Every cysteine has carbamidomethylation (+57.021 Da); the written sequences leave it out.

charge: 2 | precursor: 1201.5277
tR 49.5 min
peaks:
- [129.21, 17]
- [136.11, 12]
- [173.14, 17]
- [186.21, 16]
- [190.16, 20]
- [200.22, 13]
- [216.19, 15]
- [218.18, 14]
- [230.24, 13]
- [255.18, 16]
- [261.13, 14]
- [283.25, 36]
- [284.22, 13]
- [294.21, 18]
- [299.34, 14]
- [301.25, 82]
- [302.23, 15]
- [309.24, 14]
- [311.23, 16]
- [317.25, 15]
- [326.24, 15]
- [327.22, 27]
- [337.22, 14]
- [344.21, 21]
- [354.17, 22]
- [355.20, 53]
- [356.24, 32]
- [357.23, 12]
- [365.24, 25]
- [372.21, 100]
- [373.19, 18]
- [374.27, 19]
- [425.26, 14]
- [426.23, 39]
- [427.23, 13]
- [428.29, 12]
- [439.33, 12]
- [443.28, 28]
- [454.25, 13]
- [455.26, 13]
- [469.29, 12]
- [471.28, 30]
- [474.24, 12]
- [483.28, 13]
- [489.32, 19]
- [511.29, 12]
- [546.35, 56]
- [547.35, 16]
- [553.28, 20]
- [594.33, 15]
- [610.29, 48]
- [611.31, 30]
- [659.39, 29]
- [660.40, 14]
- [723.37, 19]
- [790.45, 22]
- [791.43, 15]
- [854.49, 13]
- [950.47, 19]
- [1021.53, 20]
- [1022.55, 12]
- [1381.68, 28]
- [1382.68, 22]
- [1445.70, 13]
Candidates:
* N[Deamidated]GQAVGTNTIGSSEACMLGGMAM[Oxidation]K (80%)
What each peak is: b4+ 372.21, b3+ 301.25, b4-NH3+ 355.20, y6+ 610.29, b3-H2O+ 283.25, b5+ 471.28, a5+ 443.28, y3+ 365.24, b4-H2O+ 354.17, a4+ 344.21, y5+ 553.28, y7+ 723.37, y2+ 294.21, b4+ iso1 373.19, y1-H2O+ 129.21, b2+ 173.14, y8+ 854.49, b5-NH3+ 454.25, y14+ 1445.70, b6-NH3+ 511.29

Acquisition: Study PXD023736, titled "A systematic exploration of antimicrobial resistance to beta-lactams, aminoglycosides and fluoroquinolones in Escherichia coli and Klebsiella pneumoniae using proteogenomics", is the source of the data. Species of origin: Escherichia coli. Experimental condition: material: cell pellet; medium: Mueller-Hinton II broth; time: overnight culture. The proteins had been digested by trypsin. Precursors were fragmented using HCD; instrument: Orbitrap Fusion Lumos. Fragments were measured at unit resolution, so match them within 0.5 m/z.